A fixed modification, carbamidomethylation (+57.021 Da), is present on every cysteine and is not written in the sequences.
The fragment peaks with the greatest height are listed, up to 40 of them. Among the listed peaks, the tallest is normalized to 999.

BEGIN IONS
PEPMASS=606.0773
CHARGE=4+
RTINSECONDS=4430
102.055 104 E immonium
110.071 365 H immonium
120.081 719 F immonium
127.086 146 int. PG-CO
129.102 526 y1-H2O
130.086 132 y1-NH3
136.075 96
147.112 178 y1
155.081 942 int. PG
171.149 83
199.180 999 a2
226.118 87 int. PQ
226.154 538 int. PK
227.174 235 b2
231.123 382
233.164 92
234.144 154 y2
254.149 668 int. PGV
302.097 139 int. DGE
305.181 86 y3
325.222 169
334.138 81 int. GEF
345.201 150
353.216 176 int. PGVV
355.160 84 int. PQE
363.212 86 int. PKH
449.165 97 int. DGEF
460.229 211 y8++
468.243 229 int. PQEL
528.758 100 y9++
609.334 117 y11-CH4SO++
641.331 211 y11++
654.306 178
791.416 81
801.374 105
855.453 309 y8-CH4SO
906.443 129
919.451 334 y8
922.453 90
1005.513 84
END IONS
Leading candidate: IIPGVVDGEFLPKHPQELM(ox)ASK (prob. 90%)
Modifications: oxidation on M19
Formula: C110H177N27O32S
Precursor error: +1.1 ppm
Intensity explained: 83%
Bond coverage: 7 of 21
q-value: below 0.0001
Source protein: Pyrethroid hydrolase Ces2e (Ces2e, Q8BK48)
Observed mass: 2420.280 Da
Order not fixed by the main ion series: P3-L11, P12-K13, P15-M19

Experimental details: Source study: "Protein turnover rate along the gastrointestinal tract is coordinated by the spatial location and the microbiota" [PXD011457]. The sample was obtained from Mus musculus. Recorded for this sample: fraction: SAX fraction pH 3. Enzyme: trypsin. MS2 fragmentation method: HCD.